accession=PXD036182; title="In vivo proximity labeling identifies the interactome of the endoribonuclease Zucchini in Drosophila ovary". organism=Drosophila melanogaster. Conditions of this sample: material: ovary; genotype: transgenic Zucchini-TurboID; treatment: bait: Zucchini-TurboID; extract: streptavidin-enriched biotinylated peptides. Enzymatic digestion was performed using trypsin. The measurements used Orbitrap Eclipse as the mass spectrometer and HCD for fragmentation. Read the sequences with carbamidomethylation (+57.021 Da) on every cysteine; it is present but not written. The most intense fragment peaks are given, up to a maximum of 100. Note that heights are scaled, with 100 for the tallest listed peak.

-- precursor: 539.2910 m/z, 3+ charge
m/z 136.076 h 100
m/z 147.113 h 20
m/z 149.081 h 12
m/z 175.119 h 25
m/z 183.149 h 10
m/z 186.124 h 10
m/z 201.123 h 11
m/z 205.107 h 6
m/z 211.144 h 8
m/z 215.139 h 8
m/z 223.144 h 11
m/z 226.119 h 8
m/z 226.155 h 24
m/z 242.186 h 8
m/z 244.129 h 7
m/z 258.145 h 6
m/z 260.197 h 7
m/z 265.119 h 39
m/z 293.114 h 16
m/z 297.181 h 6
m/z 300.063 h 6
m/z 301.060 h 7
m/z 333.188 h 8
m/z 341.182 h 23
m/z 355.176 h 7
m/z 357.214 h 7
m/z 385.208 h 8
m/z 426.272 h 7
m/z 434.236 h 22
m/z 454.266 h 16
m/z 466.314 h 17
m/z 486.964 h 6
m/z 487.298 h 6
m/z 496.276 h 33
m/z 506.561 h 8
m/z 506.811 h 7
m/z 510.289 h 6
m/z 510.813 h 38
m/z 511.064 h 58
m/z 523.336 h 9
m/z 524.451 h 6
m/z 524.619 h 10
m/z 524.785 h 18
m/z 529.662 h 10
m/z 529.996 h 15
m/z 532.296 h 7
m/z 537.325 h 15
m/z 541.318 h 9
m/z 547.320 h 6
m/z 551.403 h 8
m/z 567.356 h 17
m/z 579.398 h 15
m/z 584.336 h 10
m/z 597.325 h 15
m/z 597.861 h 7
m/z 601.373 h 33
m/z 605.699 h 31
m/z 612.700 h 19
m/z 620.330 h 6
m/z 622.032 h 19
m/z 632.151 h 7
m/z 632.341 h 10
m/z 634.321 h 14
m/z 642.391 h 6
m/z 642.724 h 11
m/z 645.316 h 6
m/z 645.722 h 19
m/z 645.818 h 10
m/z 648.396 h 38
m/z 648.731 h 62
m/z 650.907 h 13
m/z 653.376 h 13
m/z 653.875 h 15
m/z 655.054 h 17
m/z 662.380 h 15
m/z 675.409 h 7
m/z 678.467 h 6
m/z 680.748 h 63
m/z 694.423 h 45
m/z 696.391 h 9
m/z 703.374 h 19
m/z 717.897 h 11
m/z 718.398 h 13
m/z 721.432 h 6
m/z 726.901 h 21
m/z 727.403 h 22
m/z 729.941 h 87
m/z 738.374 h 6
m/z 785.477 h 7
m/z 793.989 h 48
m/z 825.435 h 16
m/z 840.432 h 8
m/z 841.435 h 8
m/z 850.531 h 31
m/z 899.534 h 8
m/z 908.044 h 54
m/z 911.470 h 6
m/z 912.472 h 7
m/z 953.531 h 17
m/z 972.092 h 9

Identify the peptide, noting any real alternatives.
YEEIKKEVSSYIK
Certainty: 99%

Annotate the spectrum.
imm Y 136.076
a2 265.119
y12 2+ isotope 727.403
y12 2+ 726.901
y1 147.113
y8 953.531
b2 293.114
y7 825.435
y11 2+ 662.380
y11-H2O 2+ isotope 653.875
y5 597.325
y12-H2O 2+ isotope 718.398
y11-H2O 2+ 653.376
y12-H2O 2+ 717.897
y6 696.391
y9 2+ 541.318
y2-H2O 242.186
y10 2+ 597.861
int KEV 357.214
y2 260.197
y4 510.289

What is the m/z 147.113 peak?
For m/z 147.113, the assignment is y1: the last residue (K), charge 1+.

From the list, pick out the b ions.
b2.